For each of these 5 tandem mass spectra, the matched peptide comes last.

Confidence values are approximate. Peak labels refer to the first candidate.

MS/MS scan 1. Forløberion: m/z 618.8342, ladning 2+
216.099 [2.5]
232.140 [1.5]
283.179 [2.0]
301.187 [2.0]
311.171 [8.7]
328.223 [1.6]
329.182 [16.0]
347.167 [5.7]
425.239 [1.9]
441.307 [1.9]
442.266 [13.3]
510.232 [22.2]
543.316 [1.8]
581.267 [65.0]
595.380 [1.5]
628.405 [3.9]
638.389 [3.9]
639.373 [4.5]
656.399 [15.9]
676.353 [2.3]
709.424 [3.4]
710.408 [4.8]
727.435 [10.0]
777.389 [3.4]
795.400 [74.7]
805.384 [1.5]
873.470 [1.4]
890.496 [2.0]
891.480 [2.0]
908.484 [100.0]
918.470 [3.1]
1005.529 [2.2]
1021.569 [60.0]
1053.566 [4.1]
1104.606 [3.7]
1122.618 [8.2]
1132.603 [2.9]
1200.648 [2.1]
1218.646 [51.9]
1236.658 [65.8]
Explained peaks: 232.140 is y2 | 347.167 is y3 | 510.232 is y4 | 581.267 is y5 | 795.400 is y6 | 908.484 is y7 | 1021.569 is y8 | 1122.618 is y9 | 216.099 is b2 | 329.182 is b3 | 442.266 is b4 | 656.399 is b5 | 727.435 is b6 | 890.496 is b7 | 1005.529 is b8 | 777.389 is y6-H2O | 1104.606 is y9-H2O | 311.171 is b3-H2O | 425.239 is b4-NH3 | 638.389 is b5-H2O | 639.373 is b5-NH3 | 709.424 is b6-H2O | 710.408 is b6-NH3 | 873.470 is b7-NH3 | 301.187 is a3 | 628.405 is a5 | 1236.658 is precursor | 328.223 is int(LK(+86.04)) | 441.307 is int(ILK(+86.04))
Sequence: NTILK(+86.04)AYDGR
Certainty: probable, 90%
Formula: C54H89N15O18
Explained intensity: 87%
Protein: Isocitrate dehydrogenase [NADP], mitochondrial (Idh2, P54071)
Order not shown by the fragments: G9-R10

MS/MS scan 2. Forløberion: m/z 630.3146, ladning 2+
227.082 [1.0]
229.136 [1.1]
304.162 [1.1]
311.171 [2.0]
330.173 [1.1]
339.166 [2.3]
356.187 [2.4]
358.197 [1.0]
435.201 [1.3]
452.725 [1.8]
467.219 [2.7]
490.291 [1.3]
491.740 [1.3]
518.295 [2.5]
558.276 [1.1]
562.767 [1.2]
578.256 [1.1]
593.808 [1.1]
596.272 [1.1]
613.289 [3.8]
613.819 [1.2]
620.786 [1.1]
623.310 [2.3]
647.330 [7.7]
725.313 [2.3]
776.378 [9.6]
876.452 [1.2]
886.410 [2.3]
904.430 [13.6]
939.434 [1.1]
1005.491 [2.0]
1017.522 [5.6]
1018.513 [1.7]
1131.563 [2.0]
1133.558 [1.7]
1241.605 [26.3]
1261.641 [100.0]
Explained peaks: 304.162 is y2 | 518.295 is y3 | 647.330 is y4 | 776.378 is y5 | 904.430 is y6 | 452.725 is y6++ | 1017.522 is y7 | 1131.563 is y8 | 356.187 is b3 | 613.289 is b5 | 886.410 is y6-H2O | 339.166 is b3-NH3 | 467.219 is b4-NH3 | 596.272 is b5-NH3 | 725.313 is b6-NH3 | 939.434 is b7-NH3
Sequence: QNLQEEK(+86.04)ER
Certainty: probable, 90%
Formula: C51H86N16O21
Explained intensity: 29%
Protein: FAS-associated factor 2 (Faf2, Q3TDN2)
Order not shown by the fragments: E8-R9

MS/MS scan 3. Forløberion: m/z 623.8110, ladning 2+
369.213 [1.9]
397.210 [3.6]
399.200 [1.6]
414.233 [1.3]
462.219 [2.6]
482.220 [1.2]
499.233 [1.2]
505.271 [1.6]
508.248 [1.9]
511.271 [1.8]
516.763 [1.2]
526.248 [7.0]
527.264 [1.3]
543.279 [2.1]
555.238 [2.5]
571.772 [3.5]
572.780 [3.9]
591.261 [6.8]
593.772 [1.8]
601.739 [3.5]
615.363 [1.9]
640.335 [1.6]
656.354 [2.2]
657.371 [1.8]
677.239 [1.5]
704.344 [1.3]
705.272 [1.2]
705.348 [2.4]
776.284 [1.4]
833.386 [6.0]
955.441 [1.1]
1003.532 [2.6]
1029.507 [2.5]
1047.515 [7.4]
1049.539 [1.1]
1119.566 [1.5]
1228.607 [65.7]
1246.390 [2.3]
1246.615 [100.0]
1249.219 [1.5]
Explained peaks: 462.219 is y4 | 591.261 is y5 | 704.344 is y6 | 833.386 is y7 | 1047.515 is y8 | 414.233 is b3 | 543.279 is b4 | 656.354 is b5 | 1029.507 is y8-H2O | 397.210 is b3-NH3 | 526.248 is b4-NH3 | 1246.615 is precursor
Sequence: QAK(+86.04)EIEDAEK
Certainty: probable, 90%
Formula: C52H87N13O22
Explained intensity: 55%
Protein: S-adenosylhomocysteine hydrolase-like protein 1 (Ahcyl1, Q80SW1)
Order not shown by the fragments: Q1-A2, D7-K10

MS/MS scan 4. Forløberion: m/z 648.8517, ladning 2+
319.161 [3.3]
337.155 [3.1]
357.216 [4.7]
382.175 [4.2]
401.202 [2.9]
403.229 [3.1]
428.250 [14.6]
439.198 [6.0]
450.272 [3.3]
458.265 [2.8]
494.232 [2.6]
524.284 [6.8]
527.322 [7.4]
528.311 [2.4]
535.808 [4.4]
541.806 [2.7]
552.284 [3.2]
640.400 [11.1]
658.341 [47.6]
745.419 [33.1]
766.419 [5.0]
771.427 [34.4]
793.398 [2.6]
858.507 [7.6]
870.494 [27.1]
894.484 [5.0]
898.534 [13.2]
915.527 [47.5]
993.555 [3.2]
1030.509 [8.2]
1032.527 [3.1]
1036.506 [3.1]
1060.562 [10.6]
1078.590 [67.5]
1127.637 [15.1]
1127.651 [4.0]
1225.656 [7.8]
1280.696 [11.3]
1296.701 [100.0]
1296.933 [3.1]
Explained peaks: 403.229 is y3 | 745.419 is y5 | 858.507 is y6 | 915.527 is y7 | 458.265 is y7++ | 1078.590 is y8 | 1225.656 is y9 | 382.175 is b3 | 439.198 is b4 | 552.284 is b5 | 766.419 is b6 | 894.484 is b7 | 993.555 is b8 | 1060.562 is y8-H2O | 524.284 is a5 | 1296.701 is precursor
Sequence: AFYGLK(+86.04)QVER
Certainty: probable, 90%
Formula: C60H93N15O17
Explained intensity: 57%
Protein: Protein pelota homolog (Pelo, Q80X73)
Order not shown by the fragments: E9-R10

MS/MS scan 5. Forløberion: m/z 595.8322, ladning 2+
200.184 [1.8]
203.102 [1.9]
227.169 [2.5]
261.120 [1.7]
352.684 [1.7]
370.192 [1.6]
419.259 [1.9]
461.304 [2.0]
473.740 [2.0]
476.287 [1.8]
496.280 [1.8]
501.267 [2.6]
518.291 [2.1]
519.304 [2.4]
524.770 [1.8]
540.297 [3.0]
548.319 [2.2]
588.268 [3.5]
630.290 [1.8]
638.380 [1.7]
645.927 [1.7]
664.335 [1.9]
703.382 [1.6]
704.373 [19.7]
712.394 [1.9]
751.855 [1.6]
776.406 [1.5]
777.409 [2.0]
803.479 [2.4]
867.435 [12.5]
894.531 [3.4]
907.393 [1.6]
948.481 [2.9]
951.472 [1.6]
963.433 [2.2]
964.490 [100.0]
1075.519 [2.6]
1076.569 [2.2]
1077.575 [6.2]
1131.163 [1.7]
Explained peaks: 518.291 is y3 | 704.373 is y4 | 352.684 is y4++ | 867.435 is y5 | 964.490 is y6 | 1077.575 is y7 | 501.267 is y3-NH3 | 473.740 is y6-H2O++
Sequence: LLPYWK(+86.04)ER
Certainty: probable, 90%
Formula: C58H87N13O14
Explained intensity: 69%
Protein: Bisphosphoglycerate mutase (Bpgm, P15327)
Order not shown by the fragments: K6-R8

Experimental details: The sample derives from Mus musculus. Proteolytic enzyme: trypsin. The peptides were measured on timsTOF Pro. Processing: isotope clusters collapsed and converted to charge 1; other peaks left as measured.